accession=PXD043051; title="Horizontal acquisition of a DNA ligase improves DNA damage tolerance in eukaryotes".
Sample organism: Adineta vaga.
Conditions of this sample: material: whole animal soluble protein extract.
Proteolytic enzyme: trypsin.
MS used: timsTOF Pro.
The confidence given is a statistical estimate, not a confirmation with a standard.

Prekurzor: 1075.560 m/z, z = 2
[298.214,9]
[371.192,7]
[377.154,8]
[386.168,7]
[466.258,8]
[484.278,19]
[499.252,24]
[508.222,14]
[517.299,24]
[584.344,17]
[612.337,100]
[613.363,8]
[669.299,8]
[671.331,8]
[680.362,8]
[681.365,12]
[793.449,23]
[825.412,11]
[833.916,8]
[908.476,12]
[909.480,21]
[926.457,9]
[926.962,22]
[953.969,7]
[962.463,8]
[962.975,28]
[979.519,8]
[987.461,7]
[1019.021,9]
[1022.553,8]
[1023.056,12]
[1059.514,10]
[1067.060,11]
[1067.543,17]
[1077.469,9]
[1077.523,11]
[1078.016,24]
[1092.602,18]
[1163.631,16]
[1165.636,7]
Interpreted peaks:
298.21 b3
371.19 internal LAGE
386.17 internal AGEQ
466.26 b5-H2O
484.28 b5
517.30 y5
584.34 a6
612.34 b6
680.36 y6
793.45 y7
825.41 y15-NH3^2
833.92 y15^2
908.48 y8
926.96 y17^2
953.97 y18-NH3^2
962.46 y18^2
979.52 y9
987.46 b9
1019.02 y19^2
1067.06 p-NH3^2
1092.60 y10
1163.63 y11
First choice: ILAGEQPDYALADLYN[+0.9840]AIAK
Confidence in the match: 90%
Formula: C98H152N22O32 | Share of listed intensity explained: 60% | Observed mass: 2149.105 Da | Stretches of unproven order: G4-E5, P7-Y9, N16-K20